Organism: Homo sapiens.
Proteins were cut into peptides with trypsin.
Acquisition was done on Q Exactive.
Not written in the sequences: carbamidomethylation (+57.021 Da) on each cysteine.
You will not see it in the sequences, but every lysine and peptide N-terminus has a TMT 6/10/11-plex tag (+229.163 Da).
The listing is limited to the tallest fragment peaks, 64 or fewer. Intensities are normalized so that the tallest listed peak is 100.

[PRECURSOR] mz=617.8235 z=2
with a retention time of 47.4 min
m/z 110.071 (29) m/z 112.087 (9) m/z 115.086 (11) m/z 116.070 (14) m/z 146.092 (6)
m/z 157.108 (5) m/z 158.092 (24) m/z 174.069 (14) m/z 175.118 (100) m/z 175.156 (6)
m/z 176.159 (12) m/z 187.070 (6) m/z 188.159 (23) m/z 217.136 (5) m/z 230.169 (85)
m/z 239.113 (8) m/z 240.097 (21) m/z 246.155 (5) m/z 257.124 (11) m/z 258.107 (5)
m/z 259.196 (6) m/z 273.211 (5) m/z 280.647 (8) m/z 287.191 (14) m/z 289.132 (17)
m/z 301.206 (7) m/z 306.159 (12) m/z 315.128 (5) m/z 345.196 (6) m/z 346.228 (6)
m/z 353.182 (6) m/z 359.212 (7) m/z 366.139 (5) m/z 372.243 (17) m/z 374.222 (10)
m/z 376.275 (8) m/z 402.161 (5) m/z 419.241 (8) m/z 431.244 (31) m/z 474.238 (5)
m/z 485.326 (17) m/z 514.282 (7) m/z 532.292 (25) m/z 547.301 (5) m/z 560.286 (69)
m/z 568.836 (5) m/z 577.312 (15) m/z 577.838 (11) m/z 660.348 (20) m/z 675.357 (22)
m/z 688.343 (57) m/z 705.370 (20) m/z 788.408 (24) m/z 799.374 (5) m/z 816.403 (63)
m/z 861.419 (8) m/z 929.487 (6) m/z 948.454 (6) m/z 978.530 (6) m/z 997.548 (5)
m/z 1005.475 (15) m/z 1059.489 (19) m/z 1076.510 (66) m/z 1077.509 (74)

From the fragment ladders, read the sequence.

In neutral form, the 2+ precursor at m/z 617.8235 has a mass of 1233.632 Da.

Reading from the C-terminal end, the y series starts at water plus a proton (19.018):
y1 175.118: +156.100 = R
y2 306.159: +131.041 = M
y3 419.241: +113.082 = L/I
y4 547.301: +128.060 = Q
y5 675.357: +128.056 = Q
y(n) 861.419: +186.062 = tentatively W, or A + D, or E + G, order unknown
y(n) 948.454: +87.035 = S
Final y -> MH+: 286.19 = G with the terminal +229.16

b ions read from the N-terminal end; the starting point is a proton (1.007):
b1 287.191: +286.184 = G with the terminal +229.16
b2 374.222: +87.031 = S
b3 431.244: +57.022 = G
b4 560.286: +129.042 = E
b5 688.343: +128.057 = Q
b6 816.403: +128.060 = Q
b7 929.487: +113.084 = L/I
Whole peptide (MH+, less water) minus the last b ion: 287.14 = tentatively M + R, or T + W, order unknown

Peptide match GSGEQQIMR; calc. mass 1233.634 Da. Telling L from I takes more than these masses.

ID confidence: very high
Explained peaks:
112.087 → imm. R-NH3
157.108 → y1-H2O
158.092 → y1-NH3
175.118 → y1
187.070 → int(GE)
230.169 → intact tag
240.097 → int(EQ-H2O)
257.124 → int(QQ)
258.107 → int(EQ)
259.196 → a1
287.191 → b1
289.132 → y2-NH3
306.159 → y2
315.128 → int(GEQ)
346.228 → a2
374.222 → b2
402.161 → int(SGEQ)
419.241 → y3
431.244 → b3
532.292 → a4
547.301 → y4
560.286 → b4
660.348 → a5
675.357 → y5
688.343 → b5
788.408 → a6
799.374 → b6-NH3
816.403 → b6
861.419 → y7
929.487 → b7
948.454 → y8